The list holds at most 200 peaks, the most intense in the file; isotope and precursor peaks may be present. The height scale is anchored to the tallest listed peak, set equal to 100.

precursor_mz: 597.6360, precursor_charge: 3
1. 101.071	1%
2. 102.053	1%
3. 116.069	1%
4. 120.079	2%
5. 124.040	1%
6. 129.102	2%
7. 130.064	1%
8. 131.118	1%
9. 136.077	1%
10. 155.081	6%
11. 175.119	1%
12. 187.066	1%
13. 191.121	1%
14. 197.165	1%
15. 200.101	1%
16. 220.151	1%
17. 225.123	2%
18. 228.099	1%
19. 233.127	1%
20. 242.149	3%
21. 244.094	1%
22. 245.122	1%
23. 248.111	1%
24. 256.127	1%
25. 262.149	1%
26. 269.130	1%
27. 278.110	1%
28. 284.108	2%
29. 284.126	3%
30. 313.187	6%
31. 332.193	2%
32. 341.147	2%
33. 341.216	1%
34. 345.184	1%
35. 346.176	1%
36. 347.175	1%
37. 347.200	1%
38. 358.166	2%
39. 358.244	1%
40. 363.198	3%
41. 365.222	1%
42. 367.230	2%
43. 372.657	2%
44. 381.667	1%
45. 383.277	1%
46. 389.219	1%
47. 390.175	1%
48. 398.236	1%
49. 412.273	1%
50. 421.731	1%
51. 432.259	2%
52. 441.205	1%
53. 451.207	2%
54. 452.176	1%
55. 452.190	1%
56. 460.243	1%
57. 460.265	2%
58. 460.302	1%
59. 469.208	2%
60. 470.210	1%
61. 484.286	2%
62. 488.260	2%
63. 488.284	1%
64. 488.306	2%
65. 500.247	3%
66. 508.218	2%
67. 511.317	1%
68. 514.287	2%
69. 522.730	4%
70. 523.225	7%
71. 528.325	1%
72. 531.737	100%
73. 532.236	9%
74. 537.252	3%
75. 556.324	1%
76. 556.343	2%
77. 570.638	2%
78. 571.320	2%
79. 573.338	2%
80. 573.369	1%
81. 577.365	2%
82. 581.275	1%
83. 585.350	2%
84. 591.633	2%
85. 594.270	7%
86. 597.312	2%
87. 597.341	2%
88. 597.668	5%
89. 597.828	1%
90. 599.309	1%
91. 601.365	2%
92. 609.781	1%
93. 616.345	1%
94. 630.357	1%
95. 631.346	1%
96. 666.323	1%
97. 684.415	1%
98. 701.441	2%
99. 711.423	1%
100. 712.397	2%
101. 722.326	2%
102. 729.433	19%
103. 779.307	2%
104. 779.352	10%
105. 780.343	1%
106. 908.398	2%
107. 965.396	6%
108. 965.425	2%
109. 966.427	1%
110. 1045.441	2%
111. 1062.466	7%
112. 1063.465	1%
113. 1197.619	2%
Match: LQAFLGVPGEGQGC[+71.0371]TSR (probable)
Calculated monoisotopic mass: 1789.8781 Da
Mass error: +4.5 ppm
Cleavages seen: 15 of 16
Neutral mass: 1789.886 Da
Assigned peaks:
Q immonium: 101.071
F immonium: 120.079
internal PG: 155.081
y1: 175.119
b2-NH3: 225.123
b2: 242.149
internal GEG: 244.094
y2-NH3: 245.122
y2: 262.149
y4²⁺: 269.130
internal PGE: 284.126
b3: 313.187
internal PGEG: 341.147
y3-H2O: 345.184
y3-NH3: 346.176
internal QAF: 347.175
y3: 363.198
y7-NH3²⁺: 381.667
internal AFLG: 389.219
y7²⁺: 390.175
a4: 432.259
b4: 460.265
internal PGEGQ: 469.208
y10-H2O²⁺: 522.730
y10-NH3²⁺: 523.225
y10²⁺: 531.737
y10²⁺ M+1: 532.236
y4: 537.252
b5-NH3: 556.324
b5: 573.338
y11²⁺: 581.275
p-H2O³⁺: 591.633
y5: 594.270
y12²⁺: 609.781
b6: 630.357
y13²⁺: 666.323
a7: 701.441
b7-H2O: 711.423
b7-NH3: 712.397
y6: 722.326
b7: 729.433
y7: 779.352
y8: 908.398
y9: 965.396
y10-NH3: 1045.441
y10: 1062.466
y10 M+1: 1063.465
b12: 1197.619

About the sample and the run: Digestion protease: trypsin. Fragmentation used: HCD.